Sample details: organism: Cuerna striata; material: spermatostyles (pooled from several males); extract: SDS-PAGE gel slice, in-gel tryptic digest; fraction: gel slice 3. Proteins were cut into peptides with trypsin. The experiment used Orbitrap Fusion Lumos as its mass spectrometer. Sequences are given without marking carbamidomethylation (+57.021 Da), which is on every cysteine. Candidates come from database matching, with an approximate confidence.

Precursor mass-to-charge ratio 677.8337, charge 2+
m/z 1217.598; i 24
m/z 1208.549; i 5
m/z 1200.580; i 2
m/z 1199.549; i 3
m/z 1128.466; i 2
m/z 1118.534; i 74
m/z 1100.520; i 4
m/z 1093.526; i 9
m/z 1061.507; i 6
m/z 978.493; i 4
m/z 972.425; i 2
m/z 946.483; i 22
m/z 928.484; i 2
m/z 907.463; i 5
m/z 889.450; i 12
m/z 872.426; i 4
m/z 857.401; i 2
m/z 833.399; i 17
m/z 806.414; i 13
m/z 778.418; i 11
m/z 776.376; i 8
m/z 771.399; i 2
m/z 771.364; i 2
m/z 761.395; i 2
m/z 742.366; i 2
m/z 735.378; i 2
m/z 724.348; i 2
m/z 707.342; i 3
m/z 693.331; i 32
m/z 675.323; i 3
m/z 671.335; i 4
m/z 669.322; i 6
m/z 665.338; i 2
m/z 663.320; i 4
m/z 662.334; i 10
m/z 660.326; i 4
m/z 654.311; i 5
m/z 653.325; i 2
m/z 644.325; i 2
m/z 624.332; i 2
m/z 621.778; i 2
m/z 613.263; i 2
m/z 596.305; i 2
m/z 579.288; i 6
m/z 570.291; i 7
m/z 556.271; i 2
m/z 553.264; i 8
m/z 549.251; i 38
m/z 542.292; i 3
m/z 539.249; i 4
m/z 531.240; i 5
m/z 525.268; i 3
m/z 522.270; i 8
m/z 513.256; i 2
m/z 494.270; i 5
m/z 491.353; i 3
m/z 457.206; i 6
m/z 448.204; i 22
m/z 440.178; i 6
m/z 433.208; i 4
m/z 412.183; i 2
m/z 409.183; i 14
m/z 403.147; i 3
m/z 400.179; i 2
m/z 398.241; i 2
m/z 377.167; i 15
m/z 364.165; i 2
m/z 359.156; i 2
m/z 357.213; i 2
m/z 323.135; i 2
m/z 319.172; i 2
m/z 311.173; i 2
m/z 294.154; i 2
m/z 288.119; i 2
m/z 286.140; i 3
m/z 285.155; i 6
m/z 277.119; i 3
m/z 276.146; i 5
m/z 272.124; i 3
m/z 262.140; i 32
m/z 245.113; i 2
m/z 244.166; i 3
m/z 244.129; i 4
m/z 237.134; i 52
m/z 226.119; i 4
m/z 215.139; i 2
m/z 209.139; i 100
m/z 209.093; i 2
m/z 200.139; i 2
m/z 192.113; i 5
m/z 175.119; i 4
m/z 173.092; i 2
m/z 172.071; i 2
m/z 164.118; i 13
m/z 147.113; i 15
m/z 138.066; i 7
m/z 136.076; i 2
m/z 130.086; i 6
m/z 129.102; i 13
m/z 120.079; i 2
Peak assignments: 147.113 y1; 262.140 y2; 377.167 y3; 448.204 y4; 549.251 y5; 662.334 y6; 776.376 y7; 833.399 y8; 946.483 y9; 1061.507 y10; 1118.534 y11; 1217.598 y12; 237.134 b2; 294.154 b3; 409.183 b4; 522.270 b5; 579.288 b6; 693.331 b7; 806.414 b8; 907.463 b9; 978.493 b10; 1093.526 b11; 1208.549 b12; 129.102 y1-H2O; 130.086 y1-NH3; 244.129 y2-H2O; 245.113 y2-NH3; 359.156 y3-H2O; 531.240 y5-H2O; 644.325 y6-H2O; 1100.520 y11-H2O; 1200.580 y12-NH3; 276.146 b3-H2O; 675.323 b7-H2O; 889.450 b9-H2O; 209.139 a2; 494.270 a5; 665.338 a7; 778.418 a8; 669.322 parent-NH3++; 172.071 internal GN; 173.092 internal TA; 215.139 internal IT; 272.124 internal VGD; 285.155 internal LGN; 286.140 internal GDL; 288.119 internal TAD; 398.241 internal LGNI; 403.147 internal TADD
Likeliest peptide: HVGDLGNITADDK, firm, 99%
Formula: C56H91N17O22
Precursor mass error: +0.3 ppm
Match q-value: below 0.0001
Protein: Superoxide dismutase copper/zinc binding domain-containing protein (g.35013, A0A1B6FBH4)
Position in protein: 44-56
Measured neutral mass: 1353.653 Da
Residues whose order the peaks leave open: none